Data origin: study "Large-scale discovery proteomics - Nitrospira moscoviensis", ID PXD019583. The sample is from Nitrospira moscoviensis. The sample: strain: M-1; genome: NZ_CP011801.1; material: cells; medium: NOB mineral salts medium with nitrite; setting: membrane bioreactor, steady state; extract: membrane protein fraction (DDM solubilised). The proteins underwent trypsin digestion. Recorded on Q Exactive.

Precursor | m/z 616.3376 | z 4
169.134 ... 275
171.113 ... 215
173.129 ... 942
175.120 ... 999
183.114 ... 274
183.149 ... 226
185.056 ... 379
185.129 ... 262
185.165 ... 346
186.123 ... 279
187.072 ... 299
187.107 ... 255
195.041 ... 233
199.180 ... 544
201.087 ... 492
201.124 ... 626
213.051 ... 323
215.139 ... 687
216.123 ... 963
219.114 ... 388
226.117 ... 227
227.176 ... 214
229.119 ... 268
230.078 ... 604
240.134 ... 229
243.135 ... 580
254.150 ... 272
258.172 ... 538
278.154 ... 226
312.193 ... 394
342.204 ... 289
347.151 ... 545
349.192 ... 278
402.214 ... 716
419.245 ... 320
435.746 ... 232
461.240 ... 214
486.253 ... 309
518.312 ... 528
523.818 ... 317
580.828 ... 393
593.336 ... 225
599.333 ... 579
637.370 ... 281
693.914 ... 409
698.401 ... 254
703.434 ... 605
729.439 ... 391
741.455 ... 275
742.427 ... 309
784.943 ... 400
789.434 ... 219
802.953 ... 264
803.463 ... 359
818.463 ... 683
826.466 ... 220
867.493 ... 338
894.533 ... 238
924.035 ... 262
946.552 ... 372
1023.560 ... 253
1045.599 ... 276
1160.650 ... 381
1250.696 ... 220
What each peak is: {"175.120": "y1 +R", "419.245": "y3 +LM", "518.312": "y4 +V", "703.434": "y6 +GK", "818.463": "y7 +D", "946.552": "y8 +K", "1160.650": "y10 +DV", "580.828": "y10^2", "637.370": "y11^2 +L", "693.914": "y12^2 +L", "729.439": "y13^2 +A", "802.953": "y14^2 +F", "867.493": "y15^2 +E", "924.035": "y16^2 +L", "230.078": "b2 +DN", "402.214": "y3-NH3", "213.051": "b2-NH3", "342.204": "int LLD", "461.240": "int LEFA"}
Best candidate: DNWSLLEFALLDVKDGKVLMR, confident
PTMs: none
Theoretical neutral mass: 2461.3039 Da
Precursor error: +7.0 ppm
Intensity explained: 34%
Cleavages seen: 14 of 20
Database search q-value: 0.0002
Neutral mass: 2461.321 Da
Order taken from the database: D1-N2, W3-L5, D12-V13, G16-K17, L19-M20